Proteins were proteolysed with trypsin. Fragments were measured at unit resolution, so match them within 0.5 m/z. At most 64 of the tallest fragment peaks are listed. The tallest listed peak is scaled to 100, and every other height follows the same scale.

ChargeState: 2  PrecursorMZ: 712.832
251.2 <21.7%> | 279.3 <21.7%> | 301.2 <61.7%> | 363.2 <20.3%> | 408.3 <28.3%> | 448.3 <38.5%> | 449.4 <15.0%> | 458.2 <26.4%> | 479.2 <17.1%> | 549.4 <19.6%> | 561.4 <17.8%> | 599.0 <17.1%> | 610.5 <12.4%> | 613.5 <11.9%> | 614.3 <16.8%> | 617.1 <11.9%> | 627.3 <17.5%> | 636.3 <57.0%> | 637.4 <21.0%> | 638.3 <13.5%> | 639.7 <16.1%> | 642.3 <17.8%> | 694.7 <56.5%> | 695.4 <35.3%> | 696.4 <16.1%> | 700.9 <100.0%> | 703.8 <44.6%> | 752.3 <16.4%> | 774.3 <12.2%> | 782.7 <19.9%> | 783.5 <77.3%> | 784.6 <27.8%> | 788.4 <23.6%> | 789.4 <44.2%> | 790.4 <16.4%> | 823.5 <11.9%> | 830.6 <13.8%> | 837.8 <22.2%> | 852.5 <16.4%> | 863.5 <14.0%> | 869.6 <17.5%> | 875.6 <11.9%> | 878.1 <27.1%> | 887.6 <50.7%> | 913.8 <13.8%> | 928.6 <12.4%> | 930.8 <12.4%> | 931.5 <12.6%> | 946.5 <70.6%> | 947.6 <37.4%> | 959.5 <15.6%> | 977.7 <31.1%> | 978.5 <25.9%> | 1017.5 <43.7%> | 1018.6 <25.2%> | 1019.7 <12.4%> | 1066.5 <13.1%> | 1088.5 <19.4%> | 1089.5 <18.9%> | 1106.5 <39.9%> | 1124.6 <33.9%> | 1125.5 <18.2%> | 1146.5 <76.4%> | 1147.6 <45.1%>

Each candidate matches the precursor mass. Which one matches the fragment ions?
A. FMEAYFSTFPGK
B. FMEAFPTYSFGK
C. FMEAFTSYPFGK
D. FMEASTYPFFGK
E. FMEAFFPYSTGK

A fits best. The counts of b and y ions that match are 16 for A, 7 for B, 9 for C, 8 for D and 7 for E.

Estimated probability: 0.99
Annotated peaks: 783.5: y7; 1146.5: y10; 946.5: y8; 301.2: y3; 636.3: y6; 1147.6: y10 M+1; 703.8: precursor-H2O++; 789.4: b6; 1017.5: y9; 448.3: y4; 947.6: y8 M+1; 1124.6: b9; 408.3: b3; 784.6: y7 M+1; 1018.6: y9 M+1; 251.2: a2; 279.3: b2; 637.4: y6 M+1; 549.4: y5; 1125.5: b9 M+1; 642.3: b5; 479.2: b4; 614.3: a5; 790.4: b6 M+1; 959.5: b8-H2O; 449.4: y4 M+1